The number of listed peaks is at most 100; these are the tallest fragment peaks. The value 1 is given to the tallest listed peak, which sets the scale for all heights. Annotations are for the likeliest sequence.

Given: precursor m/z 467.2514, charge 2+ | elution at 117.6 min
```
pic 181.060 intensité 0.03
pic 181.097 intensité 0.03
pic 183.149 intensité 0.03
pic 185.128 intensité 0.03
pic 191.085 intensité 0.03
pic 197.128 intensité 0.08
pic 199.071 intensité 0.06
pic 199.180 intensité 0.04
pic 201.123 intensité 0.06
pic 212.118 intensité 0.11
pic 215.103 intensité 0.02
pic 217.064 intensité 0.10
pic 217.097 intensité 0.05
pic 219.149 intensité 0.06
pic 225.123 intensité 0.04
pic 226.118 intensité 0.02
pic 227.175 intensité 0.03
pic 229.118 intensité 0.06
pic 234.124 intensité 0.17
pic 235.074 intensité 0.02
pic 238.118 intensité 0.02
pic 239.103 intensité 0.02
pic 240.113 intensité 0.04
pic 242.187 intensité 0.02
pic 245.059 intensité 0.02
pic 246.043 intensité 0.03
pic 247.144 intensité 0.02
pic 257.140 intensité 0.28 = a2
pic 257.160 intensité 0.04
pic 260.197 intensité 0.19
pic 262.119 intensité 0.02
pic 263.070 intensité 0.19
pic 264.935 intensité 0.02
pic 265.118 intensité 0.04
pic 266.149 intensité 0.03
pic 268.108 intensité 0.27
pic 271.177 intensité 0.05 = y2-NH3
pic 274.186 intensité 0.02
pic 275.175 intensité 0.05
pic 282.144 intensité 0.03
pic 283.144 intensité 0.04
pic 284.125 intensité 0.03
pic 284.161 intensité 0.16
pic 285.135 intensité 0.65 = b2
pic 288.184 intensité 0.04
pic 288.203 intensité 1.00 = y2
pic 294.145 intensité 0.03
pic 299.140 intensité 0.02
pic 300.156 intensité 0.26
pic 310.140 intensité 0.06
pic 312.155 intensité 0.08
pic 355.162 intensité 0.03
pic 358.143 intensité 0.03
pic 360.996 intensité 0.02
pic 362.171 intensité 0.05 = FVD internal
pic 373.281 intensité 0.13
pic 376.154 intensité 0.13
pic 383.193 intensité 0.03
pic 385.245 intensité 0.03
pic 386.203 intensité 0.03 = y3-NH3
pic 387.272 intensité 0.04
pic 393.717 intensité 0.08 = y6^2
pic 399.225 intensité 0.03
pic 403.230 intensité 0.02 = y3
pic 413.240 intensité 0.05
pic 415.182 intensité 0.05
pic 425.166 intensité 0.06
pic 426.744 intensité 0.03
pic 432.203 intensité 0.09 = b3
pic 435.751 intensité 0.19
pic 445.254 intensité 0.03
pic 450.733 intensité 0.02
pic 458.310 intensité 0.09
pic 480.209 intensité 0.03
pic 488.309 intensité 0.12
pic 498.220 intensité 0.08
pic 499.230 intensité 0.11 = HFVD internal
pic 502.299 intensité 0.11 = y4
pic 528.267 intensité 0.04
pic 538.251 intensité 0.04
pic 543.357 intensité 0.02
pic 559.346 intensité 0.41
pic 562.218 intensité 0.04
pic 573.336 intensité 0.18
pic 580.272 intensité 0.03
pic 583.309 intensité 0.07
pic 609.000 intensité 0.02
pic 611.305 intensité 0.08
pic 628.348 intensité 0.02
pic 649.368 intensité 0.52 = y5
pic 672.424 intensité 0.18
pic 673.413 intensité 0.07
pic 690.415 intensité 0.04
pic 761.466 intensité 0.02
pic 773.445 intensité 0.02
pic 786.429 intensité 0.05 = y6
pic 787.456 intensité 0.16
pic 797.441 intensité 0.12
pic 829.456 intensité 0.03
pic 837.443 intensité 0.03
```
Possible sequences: {"FHFVDLR": "98%"}
Source protein: Argininosuccinate synthase (argG, Q8KDE0); Location: 60-66; Residues the ladder does not order: L6-R7

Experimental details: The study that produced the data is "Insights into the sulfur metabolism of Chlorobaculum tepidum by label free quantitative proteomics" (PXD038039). Organism of origin: Chlorobaculum tepidum TLS. Sample details: material: whole cell lysate; time: 40 hours post incubation. Proteolysis: trypsin. Fragment ions were generated by HCD.